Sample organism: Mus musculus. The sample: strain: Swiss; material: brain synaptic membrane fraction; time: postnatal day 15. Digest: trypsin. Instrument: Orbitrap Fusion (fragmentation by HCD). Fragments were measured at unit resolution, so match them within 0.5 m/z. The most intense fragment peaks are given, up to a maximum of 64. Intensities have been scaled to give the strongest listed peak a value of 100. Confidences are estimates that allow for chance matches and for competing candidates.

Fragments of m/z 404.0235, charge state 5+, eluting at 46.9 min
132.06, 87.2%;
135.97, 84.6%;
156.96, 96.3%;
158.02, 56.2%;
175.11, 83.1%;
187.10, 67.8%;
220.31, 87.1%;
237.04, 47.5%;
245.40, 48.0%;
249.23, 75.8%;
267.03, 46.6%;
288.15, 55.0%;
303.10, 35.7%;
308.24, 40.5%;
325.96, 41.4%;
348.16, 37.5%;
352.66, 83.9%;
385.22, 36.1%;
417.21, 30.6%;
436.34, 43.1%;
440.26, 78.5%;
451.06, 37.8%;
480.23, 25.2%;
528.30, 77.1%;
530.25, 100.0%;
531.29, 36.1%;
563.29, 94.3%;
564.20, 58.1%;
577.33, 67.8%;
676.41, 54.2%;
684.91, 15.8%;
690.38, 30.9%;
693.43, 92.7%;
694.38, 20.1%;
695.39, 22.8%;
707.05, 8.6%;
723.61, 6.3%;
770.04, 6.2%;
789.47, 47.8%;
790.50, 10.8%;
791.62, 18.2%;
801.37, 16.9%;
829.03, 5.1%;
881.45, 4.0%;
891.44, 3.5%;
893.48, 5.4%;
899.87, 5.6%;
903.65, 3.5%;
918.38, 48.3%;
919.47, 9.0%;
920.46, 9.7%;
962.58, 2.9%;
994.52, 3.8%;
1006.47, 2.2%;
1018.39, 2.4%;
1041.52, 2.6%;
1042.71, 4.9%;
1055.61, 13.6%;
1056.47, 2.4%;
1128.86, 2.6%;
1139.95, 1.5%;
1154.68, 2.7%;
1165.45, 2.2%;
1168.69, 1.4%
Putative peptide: AVHQVLDVVHEVLHHQR
ID confidence: confident
Other possibilities: none close
Calculated monoisotopic mass: 2015.0813 Da
Error: -0.1 ppm
Matched intensity: 31%
Backbone bonds with an ion: 12 of 16
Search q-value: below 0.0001
Neutral mass: 2015.081 Da
What each peak is:
132.06, 87.2% = n/a;
135.97, 84.6% = n/a;
156.96, 96.3% = n/a;
158.02, 56.2% = n/a;
175.11, 83.1% = y1;
187.10, 67.8% = n/a;
220.31, 87.1% = n/a;
237.04, 47.5% = n/a;
245.40, 48.0% = n/a;
249.23, 75.8% = n/a;
267.03, 46.6% = n/a;
288.15, 55.0% = n/a;
303.10, 35.7% = y2;
308.24, 40.5% = b3;
325.96, 41.4% = n/a;
348.16, 37.5% = n/a;
352.66, 83.9% = y8^3;
385.22, 36.1% = n/a;
417.21, 30.6% = n/a;
436.34, 43.1% = b4;
440.26, 78.5% = y3;
451.06, 37.8% = n/a;
480.23, 25.2% = n/a;
528.30, 77.1% = y8^2;
530.25, 100.0% = n/a;
531.29, 36.1% = n/a;
563.29, 94.3% = n/a;
564.20, 58.1% = n/a;
577.33, 67.8% = y4;
676.41, 54.2% = n/a;
684.91, 15.8% = y11^2;
690.38, 30.9% = y5;
693.43, 92.7% = n/a;
694.38, 20.1% = n/a;
695.39, 22.8% = n/a;
707.05, 8.6% = n/a;
723.61, 6.3% = n/a;
770.04, 6.2% = n/a;
789.47, 47.8% = y6;
790.50, 10.8% = y6 M+1;
791.62, 18.2% = n/a;
801.37, 16.9% = n/a;
829.03, 5.1% = n/a;
881.45, 4.0% = n/a;
891.44, 3.5% = n/a;
893.48, 5.4% = n/a;
899.87, 5.6% = n/a;
903.65, 3.5% = n/a;
918.38, 48.3% = y7;
919.47, 9.0% = y7 M+1;
920.46, 9.7% = n/a;
962.58, 2.9% = n/a;
994.52, 3.8% = n/a;
1006.47, 2.2% = n/a;
1018.39, 2.4% = n/a;
1041.52, 2.6% = n/a;
1042.71, 4.9% = n/a;
1055.61, 13.6% = y8;
1056.47, 2.4% = y8 M+1;
1128.86, 2.6% = n/a;
1139.95, 1.5% = n/a;
1154.68, 2.7% = y9;
1165.45, 2.2% = n/a;
1168.69, 1.4% = n/a